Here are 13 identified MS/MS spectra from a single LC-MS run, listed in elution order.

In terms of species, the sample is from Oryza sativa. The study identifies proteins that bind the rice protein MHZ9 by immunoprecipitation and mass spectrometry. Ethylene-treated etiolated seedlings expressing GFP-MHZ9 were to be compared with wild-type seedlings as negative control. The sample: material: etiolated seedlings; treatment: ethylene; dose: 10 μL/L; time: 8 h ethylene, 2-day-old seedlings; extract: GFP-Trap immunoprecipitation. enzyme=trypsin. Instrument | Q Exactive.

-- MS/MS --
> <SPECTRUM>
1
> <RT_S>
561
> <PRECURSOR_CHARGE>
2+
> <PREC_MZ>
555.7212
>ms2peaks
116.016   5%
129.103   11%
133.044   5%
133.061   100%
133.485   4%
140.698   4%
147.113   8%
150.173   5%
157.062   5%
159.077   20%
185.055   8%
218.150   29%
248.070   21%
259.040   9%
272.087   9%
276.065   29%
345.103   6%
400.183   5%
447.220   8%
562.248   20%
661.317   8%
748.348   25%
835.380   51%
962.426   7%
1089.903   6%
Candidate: DC[Carbamidomethyl]SSVDNDAK
Certainty: 99%
Peak labels:
129.103	y1-H2O
133.044	imm C(cam)
147.113	y1
218.150	y2
248.070	a2
276.065	b2
345.103	internal DND
447.220	y4
562.248	y5
661.317	y6
748.348	y7
835.380	y8

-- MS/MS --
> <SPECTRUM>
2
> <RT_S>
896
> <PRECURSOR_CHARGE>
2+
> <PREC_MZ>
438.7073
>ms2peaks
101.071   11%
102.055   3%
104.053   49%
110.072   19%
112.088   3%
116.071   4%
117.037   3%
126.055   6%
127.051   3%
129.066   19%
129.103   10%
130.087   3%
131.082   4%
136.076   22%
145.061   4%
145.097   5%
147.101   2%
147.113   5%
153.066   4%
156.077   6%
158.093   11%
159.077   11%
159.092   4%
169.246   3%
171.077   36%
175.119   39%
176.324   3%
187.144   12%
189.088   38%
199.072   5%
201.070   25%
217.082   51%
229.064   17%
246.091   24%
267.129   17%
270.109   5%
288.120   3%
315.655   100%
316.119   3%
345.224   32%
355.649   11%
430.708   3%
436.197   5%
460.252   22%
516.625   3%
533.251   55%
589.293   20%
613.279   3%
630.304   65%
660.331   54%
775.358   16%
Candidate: TDAEDGLR
Certainty: 99%
Peak labels:
102.055	imm E
112.088	imm R-NH3
158.093	y1-NH3
175.119	y1
189.088	a2
199.072	b2-H2O
217.082	b2
270.109	b3-H2O
288.120	b3
345.224	y3
460.252	y4
589.293	y5
660.331	y6
775.358	y7

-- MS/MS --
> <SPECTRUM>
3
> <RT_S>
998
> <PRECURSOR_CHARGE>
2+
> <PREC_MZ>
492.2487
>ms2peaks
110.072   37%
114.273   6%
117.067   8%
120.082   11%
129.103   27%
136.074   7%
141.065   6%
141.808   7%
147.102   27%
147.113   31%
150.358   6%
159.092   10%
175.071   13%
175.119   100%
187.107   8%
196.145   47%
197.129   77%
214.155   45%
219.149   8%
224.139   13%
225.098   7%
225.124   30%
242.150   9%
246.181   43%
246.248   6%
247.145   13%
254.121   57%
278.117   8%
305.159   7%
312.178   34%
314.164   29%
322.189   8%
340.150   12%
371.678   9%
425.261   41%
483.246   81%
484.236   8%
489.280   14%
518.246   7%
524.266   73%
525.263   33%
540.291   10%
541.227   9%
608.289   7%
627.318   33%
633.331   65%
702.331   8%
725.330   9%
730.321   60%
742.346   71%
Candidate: QLDSDIHR
Certainty: 99%
Peak labels:
110.072	imm H
175.119	y1
214.155	a2
224.139	b2-H2O
225.124	b2-NH3
242.150	b2
305.159	y5-H2O++
312.178	y2
314.164	y5++
340.150	b3-NH3
371.678	y6++
425.261	y3
483.246	p-H2O++
540.291	y4
541.227	b5-H2O
627.318	y5
725.330	y6-NH3
742.346	y6

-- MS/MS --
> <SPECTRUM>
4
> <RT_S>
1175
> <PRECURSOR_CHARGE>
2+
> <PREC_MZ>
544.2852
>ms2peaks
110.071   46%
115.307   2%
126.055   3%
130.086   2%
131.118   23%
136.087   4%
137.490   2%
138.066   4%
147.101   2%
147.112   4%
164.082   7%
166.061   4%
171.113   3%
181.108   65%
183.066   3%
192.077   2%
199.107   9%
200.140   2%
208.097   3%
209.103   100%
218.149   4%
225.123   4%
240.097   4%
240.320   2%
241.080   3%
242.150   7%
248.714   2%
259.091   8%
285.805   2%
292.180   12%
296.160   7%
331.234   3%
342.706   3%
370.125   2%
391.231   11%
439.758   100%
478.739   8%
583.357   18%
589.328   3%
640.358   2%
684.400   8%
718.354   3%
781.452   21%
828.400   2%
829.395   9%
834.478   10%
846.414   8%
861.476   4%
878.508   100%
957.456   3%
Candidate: LQQEEELAK
Certainty: 90%
Peak labels:
130.086	y1-NH3
147.112	y1
200.140	y2-H2O
218.149	y2
225.123	b2-NH3
242.150	b2
331.234	y3
478.739	y8-H2O++
589.328	y5
718.354	y6
828.400	y7-H2O
829.395	y7-NH3
846.414	y7
957.456	y8-NH3

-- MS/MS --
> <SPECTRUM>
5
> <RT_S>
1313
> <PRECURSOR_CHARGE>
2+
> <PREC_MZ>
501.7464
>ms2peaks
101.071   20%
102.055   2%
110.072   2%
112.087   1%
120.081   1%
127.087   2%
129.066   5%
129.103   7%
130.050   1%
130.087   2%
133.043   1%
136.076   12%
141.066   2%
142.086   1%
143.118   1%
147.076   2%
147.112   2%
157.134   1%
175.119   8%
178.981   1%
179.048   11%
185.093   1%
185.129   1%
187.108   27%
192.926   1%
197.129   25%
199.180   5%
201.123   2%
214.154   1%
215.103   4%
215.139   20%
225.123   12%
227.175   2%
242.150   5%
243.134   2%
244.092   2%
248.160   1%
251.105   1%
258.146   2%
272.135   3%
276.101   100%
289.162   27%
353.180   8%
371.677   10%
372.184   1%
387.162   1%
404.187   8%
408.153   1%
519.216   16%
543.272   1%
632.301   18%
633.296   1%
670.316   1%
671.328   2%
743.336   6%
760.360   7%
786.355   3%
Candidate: ELQIDDNR
Certainty: 99%
Peak labels:
101.071	imm Q
102.055	a1
112.087	imm R-NH3
175.119	y1
215.139	a2
225.123	b2-H2O
243.134	b2
251.105	y4-H2O++
272.135	y2-NH3
289.162	y2
353.180	b3-H2O
371.677	y6-H2O++
387.162	y3-NH3
404.187	y3
519.216	y4
632.301	y5
743.336	y6-NH3
760.360	y6

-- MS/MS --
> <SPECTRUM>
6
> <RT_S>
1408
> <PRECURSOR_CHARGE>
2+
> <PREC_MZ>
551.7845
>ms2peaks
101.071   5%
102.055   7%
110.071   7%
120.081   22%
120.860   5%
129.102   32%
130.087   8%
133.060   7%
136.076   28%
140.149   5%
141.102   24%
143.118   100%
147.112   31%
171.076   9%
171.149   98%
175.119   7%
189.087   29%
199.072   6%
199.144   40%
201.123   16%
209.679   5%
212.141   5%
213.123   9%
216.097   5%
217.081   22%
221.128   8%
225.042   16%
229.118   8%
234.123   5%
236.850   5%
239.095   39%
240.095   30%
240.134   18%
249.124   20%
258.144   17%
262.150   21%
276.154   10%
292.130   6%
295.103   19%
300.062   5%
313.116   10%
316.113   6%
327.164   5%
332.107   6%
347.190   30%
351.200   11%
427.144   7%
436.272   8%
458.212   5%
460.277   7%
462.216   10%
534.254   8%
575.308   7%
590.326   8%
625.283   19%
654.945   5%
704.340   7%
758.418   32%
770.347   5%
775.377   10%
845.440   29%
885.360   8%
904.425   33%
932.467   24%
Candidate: VVEAEDIAEK
Certainty: 99%
Peak labels:
102.055	imm E
129.102	y1-H2O
130.087	y1-NH3
147.112	y1
171.149	a2
199.144	b2
258.144	y2-H2O
276.154	y2
316.113	internal AED
347.190	y3
460.277	y4
575.308	y5
625.283	b6-H2O
704.340	y6
775.377	y7
904.425	y8

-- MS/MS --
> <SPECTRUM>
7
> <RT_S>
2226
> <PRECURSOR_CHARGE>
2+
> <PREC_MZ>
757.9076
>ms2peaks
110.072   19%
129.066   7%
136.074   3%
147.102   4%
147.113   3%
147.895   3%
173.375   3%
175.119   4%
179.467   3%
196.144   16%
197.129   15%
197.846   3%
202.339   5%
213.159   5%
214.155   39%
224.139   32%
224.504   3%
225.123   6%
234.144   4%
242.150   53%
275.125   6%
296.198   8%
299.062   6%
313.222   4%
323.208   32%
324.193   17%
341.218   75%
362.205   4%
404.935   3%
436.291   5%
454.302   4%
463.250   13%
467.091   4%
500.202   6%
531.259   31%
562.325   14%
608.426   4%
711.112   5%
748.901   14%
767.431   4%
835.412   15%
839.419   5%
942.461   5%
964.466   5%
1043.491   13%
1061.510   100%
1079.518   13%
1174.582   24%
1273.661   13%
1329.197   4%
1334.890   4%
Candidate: QLVLPEGTDVTGASK
Certainty: 99%
Peak labels:
129.066	internal GA
147.113	y1
213.159	internal LV
214.155	a2
224.139	b2-H2O
225.123	b2-NH3
234.144	y2
242.150	b2
313.222	a3
323.208	b3-H2O
324.193	b3-NH3
341.218	b3
362.205	y4
436.291	b4-H2O
454.302	b4
463.250	y5
500.202	internal PEGTD
531.259	y11++
562.325	y6
748.901	p-H2O++
835.412	y9
964.466	y10
1043.491	y11-H2O
1061.510	y11
1174.582	y12
1273.661	y13

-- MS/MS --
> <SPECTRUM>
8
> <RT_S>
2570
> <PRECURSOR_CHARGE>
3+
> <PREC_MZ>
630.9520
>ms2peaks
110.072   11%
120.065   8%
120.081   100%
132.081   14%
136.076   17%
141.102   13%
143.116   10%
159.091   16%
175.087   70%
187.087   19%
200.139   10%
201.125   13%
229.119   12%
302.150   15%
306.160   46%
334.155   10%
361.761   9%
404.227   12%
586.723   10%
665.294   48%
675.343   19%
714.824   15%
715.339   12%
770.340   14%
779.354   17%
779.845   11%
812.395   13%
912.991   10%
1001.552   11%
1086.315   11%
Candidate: FWEVIC[Carbamidomethyl]DEHGVDATGR
Certainty: 90%
Peak labels:
110.072	imm H
120.081	imm F
159.091	imm W
201.125	internal EV-CO
229.119	internal EV
306.160	a2
334.155	b2
404.227	y4
665.294	y12++
675.343	b5
714.824	y13++
770.340	y14-H2O++
779.354	y14++
779.845	b13++
812.395	y8

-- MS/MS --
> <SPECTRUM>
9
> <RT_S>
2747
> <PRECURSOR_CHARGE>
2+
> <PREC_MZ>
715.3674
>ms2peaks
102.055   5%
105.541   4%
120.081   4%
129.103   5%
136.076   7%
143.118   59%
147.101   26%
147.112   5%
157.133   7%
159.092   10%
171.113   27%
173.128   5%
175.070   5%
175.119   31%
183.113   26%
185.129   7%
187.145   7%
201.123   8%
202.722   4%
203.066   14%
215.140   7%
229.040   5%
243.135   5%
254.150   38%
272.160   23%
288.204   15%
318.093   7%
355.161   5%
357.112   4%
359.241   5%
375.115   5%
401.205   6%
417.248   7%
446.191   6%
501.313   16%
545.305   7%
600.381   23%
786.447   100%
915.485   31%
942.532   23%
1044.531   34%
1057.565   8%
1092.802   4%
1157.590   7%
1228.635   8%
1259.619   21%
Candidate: GISDDGVGEVAAALR
Certainty: 99%
Peak labels:
102.055	imm E
143.118	a2
157.133	internal AL-CO
171.113	b2
173.128	internal IS-CO
175.070	internal SD-CO
175.119	y1
183.113	internal IS-H2O
185.129	internal AL
201.123	internal IS
203.066	internal SD
288.204	y2
318.093	internal SDD
355.161	b4-H2O
359.241	y3
375.115	internal SDDG
501.313	y5
600.381	y6
786.447	y8
942.532	y10
1057.565	y11
1259.619	y13

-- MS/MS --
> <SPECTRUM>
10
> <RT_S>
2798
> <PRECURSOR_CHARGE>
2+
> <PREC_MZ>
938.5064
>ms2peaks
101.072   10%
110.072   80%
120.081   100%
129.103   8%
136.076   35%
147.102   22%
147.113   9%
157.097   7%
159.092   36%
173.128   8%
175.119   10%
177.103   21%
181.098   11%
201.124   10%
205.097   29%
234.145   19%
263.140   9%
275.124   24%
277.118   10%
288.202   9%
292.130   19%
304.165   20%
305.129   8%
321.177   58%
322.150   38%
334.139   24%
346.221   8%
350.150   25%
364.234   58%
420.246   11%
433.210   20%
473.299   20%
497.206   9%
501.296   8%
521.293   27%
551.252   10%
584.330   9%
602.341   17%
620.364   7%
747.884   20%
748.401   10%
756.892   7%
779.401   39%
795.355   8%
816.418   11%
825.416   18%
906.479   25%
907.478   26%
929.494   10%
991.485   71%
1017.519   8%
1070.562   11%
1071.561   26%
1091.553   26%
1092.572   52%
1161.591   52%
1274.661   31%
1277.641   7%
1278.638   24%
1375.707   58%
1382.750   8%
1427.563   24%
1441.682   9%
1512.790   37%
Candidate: ILHHTIGLPDFSQELR
Certainty: 99%
Peak labels:
101.072	imm Q
110.072	imm H
120.081	imm F
175.119	y1
275.124	internal HH
288.202	y2
346.221	b3-H2O
364.234	b3
473.299	a4
501.296	b4
584.330	b5-H2O
602.341	b5
747.884	y13-H2O++
756.892	y13++
779.401	y6
816.418	y14-H2O++
825.416	y14++
929.494	p-H2O++
991.485	y8
1161.591	y10
1274.661	y11
1375.707	y12
1512.790	y13

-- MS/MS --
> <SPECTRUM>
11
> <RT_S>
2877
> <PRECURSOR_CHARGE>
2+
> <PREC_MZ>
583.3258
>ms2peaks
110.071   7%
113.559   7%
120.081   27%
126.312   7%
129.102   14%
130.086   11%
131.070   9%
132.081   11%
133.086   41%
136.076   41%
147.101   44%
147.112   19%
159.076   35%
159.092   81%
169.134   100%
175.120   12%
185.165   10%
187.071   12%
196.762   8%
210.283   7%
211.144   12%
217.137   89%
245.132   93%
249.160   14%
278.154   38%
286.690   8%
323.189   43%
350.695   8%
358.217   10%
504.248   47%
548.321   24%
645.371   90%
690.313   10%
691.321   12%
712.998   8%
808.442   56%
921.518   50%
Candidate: LMIYPPLYR
Certainty: 99%
Peak labels:
136.076	imm Y
175.120	y1
211.144	internal PL
217.137	a2
245.132	b2
323.189	y5++
358.217	b3
548.321	y4
645.371	y5
808.442	y6
921.518	y7

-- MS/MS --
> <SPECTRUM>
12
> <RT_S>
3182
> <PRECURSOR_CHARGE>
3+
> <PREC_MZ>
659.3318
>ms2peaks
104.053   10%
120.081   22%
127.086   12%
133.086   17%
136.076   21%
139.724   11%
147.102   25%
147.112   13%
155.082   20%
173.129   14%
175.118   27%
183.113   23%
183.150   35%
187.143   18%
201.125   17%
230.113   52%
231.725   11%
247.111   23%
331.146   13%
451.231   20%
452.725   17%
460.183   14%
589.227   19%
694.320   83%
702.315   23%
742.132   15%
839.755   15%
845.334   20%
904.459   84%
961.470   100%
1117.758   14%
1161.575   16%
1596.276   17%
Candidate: C[Carbamidomethyl]GIEEILSLGPLNEFER
Certainty: 99%
Peak labels:
120.081	imm F
127.086	internal GP-CO
155.082	internal GP
173.129	internal LS-CO
175.118	y1
183.113	internal LS-H2O
201.125	internal LS
331.146	b3
451.231	y3
452.725	y7++
460.183	b4
589.227	b5
694.320	y5
702.315	b6
904.459	y7
961.470	y8
1161.575	y10

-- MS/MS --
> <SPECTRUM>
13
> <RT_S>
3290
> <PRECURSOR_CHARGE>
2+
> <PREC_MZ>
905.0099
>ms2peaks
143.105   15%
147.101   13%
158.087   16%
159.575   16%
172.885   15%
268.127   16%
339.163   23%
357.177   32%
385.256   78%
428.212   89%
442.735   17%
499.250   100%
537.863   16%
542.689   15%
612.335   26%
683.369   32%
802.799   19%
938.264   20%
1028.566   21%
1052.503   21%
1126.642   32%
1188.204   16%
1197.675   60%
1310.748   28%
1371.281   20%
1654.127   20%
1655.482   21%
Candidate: [Acetyl]-AATAAALAVTDELALPLR
Certainty: 90%
Peak labels:
268.127	b3-H2O
339.163	b4-H2O
357.177	b4
385.256	y3
428.212	b5
499.250	b6
612.335	b7
683.369	b8
1126.642	y10
1197.675	y11
1310.748	y12